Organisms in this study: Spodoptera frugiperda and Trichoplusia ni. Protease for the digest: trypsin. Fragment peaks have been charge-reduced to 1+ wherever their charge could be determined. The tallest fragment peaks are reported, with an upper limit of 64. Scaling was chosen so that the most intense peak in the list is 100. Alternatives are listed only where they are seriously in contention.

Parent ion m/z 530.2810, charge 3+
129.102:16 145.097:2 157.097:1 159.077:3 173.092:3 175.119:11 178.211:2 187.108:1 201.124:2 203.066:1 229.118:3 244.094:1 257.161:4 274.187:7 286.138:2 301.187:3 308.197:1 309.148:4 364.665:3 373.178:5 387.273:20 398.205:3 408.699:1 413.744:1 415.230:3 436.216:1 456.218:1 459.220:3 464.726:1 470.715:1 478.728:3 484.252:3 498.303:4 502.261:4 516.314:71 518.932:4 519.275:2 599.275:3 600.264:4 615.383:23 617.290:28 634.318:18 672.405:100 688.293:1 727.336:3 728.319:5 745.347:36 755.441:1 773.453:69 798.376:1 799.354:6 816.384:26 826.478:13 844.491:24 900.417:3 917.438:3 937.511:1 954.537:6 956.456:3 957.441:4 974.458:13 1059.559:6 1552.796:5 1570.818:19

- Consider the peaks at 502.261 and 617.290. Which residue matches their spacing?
  Between the peaks lies a gap of 115.029, matching aspartate (D), for which the residue mass is 115.027.

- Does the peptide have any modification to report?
  Modifications to report: none.

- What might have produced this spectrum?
  KTANSDQATGVEIVR [0.99]

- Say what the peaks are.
    175.12 y1+
  274.19 y2+
  387.27 y3+
  516.31 y4+
  615.38 y5+
  308.20 y5++
  672.41 y6+
  773.45 y7+
  844.49 y8+
  301.19 b3+
  415.23 b4+
  502.26 b5+
  617.29 b6+
  309.15 b6++
  745.35 b7+
  373.18 b7++
  816.38 b8+
  408.70 b8++
  917.44 b9+
  459.22 b9++
  974.46 b10+
  257.16 y2-NH3+
  498.30 y4-H2O+
  755.44 y7-H2O+
  826.48 y8-H2O+
  413.74 y8-H2O++
  954.54 y9-H2O+
  398.21 b4-NH3+
  484.25 b5-H2O+
  599.28 b6-H2O+
  600.26 b6-NH3+
  727.34 b7-H2O+
  728.32 b7-NH3+
  364.67 b7-NH3++
  798.38 b8-H2O+
  799.35 b8-NH3+
  478.73 b10-H2O++
  129.10 internal-GV-CO
  145.10 internal-TA-CO
  157.10 internal-GV
  159.08 internal-TG
  173.09 internal-TA
  201.12 internal-VE-CO
  203.07 internal-SD
  229.12 internal-VE
  244.09 internal-DQ
  286.14 internal-GVE

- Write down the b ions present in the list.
  b3, b4, b5, b6, b7, b8, b9 and b10.

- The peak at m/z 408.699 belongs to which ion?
  m/z 408.699, ion b8++, the first 8 residues (KTANSDQA), charge 2+.

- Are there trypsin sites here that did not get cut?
  The peptide has 1, after K1.

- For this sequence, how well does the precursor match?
  -0.3 ppm, based on a calculated m/z of 530.2812.